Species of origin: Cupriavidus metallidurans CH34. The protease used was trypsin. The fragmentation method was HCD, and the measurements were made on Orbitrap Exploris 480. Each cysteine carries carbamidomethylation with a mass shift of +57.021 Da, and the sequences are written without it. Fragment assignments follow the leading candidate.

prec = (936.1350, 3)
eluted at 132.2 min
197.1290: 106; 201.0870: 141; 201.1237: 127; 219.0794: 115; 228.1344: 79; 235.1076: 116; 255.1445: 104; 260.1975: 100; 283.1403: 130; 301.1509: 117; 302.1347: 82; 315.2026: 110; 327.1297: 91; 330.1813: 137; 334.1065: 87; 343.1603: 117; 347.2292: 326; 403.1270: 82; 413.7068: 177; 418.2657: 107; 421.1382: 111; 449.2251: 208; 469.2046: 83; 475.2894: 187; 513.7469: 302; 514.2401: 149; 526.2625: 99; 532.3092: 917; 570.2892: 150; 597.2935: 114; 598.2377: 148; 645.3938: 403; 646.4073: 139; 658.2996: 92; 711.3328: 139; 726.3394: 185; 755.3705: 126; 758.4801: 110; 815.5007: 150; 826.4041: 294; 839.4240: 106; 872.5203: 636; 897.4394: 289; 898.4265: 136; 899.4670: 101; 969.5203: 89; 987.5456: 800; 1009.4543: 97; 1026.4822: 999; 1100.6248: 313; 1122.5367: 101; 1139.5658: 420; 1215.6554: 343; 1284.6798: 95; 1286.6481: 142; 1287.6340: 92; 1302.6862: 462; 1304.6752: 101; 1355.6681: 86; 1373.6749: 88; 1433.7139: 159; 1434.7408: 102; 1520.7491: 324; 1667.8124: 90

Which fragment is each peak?
1026.4822 is b11, 532.3092 is y6, 987.5456 is y11, 872.5203 is y10, 1302.6862 is y14, 1139.5658 is b12, 645.3938 is y7, 1215.6554 is y13, 347.2292 is y3, 1520.7491 is y16, 1100.6248 is y12, 513.7469 is b11++, 826.4041 is b9, 897.4394 is b10, 449.2251 is b10++, 475.2894 is y5, 413.7068 is b9++, 1433.7139 is y15, 815.5007 is y9, 570.2892 is b12++, 1286.6481 is b13, 201.0870 is int(AE), 283.1403 is b4-H2O, 201.1237 is y4-NH3++, 755.3705 is b8, 301.1509 is b4, 343.1603 is int(IDGG), 235.1076 is int(FS), 219.0794 is int(SM), 421.1382 is int(SMSD), 315.2026 is int(SVK), 758.4801 is y8, 418.2657 is y4, 255.1445 is b6-NH3++, 1122.5367 is b12-NH3, 260.1975 is y2, 1009.4543 is b11-NH3, 1284.6798 is y14-H2O, 327.1297 is int(PDN), 1667.8124 is y17, 1373.6749 is b14, 334.1065 is int(MSD), 1355.6681 is b14-H2O, 469.2046 is int(PDNAA), 228.1344 is int(GGL)

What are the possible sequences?
GGSVKPDNAAELFSMSDIDGGLIGGASLK
How sure: secure, 99%

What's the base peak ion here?
That peak, m/z 1026.4822, is b11: the first 11 residues (GGSVKPDNAAE), charge 1+.

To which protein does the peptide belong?
Triosephosphate isomerase (cbbJ2, Q1LPW5), residues 207 to 235.